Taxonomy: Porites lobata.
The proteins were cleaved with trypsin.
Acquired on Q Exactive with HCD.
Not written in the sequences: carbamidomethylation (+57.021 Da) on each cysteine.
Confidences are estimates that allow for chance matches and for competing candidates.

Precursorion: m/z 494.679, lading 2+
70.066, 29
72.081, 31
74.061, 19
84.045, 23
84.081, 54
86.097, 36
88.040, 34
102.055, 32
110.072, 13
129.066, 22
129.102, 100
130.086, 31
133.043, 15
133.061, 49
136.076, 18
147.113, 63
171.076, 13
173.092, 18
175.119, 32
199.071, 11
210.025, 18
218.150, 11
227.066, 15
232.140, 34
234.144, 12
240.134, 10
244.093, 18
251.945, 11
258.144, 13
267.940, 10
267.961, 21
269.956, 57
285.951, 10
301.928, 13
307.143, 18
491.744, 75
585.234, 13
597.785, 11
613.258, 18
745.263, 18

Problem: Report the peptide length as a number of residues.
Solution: Length: 7 residues.

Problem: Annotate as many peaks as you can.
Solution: 84.045 immonium Q-NH3, 84.081 immonium K-NH3, 88.040 a1, 129.102 y1-H2O, 130.086 y1-NH3, 133.043 immonium C(cam), 136.076 immonium Y, 147.113 y1, 227.066 b2-NH3, 244.093 b2, 307.143 y2, 585.234 y4, 745.263 y5

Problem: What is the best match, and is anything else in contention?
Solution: DQCDYCK (near certain, 98%)

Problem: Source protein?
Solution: Chitin-binding type-2 domain-containing protein (PLOB_00037389, A0ABN8P9A9), residues 717 to 723.

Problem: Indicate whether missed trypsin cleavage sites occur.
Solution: None were missed.

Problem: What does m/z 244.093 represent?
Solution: At m/z 244.093 the ion is b2, which denotes the first 2 residues (DQ), charge 1+.